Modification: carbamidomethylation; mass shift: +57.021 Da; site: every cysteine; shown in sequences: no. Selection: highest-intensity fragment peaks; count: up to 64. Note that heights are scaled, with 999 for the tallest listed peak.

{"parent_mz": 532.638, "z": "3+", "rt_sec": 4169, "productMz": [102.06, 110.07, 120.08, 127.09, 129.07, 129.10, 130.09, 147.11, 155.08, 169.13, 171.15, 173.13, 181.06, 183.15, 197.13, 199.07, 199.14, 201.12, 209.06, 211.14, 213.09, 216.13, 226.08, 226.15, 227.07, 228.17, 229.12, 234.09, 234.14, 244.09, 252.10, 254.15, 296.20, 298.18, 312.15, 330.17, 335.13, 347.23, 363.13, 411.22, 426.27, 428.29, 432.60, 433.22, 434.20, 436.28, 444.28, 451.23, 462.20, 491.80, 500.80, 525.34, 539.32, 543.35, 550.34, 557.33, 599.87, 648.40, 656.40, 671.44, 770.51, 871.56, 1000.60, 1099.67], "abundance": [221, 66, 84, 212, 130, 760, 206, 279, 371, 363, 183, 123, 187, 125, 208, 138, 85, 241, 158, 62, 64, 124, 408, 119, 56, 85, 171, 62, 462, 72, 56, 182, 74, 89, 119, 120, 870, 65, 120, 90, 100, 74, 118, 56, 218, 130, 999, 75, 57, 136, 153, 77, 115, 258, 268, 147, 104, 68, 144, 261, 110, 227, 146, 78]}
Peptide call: ENGPVVETVKVPLSK, very high
PTMs: none
Monoisotopic mass: 1594.8930 Da
Share of listed intensity explained: 75%
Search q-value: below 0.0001
Taxon: Mus musculus
Observed mass: 1594.892 Da
Peak labels:
| m/z | ion |
|---|---|
| 444.28 | y4 |
| 129.10 | y1-H2O |
| 234.14 | y2 |
| 226.08 | b2-H2O |
| 155.08 | int. GP |
| 169.13 | int. PV-CO |
| 147.11 | y1 |
| 550.34 | y10^2 |
| 671.44 | y6 |
| 543.35 | y5 |
| 201.12 | int. TV |
| 871.56 | y8 |
| 102.06 | a1 |
| 127.09 | int. GP-CO |
| 197.13 | int. PV |
| 130.09 | y1-NH3 |
| 171.15 | int. VV-CO |
| 254.15 | int. GPV |
| 229.12 | int. VE |
| 500.80 | y9^2 |
| 1000.60 | y9 |
| 491.80 | y9-H2O^2 |
| 436.28 | y8^2 |
| 183.15 | int. PL-CO |
| 216.13 | y2-H2O |
| 173.13 | int. TV-CO |
| 330.17 | int. VET |
| 312.15 | int. VET-H2O |
| 432.60 | y12^3 |
| 770.51 | y7 |
| 599.87 | y11^2 |
| 426.27 | y4-H2O |
| 298.18 | int. PLS |
| 199.14 | int. VV |
| 228.17 | int. VK |
| 1099.67 | y10 |
| 525.34 | y5-H2O |
| 428.29 | int. TVKV |
| 296.20 | int. PVV |
| 244.09 | b2 |
| 648.40 | y12^2 |
| 347.23 | y3 |
| 211.14 | int. PL |
| 227.07 | b2-NH3 |

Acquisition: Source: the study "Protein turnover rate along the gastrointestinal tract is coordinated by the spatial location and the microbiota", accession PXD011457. Organism of origin: Mus musculus. Conditions of this sample: fraction: SAX fraction pH 11. Protease for the digest: trypsin. The fragmentation method was HCD.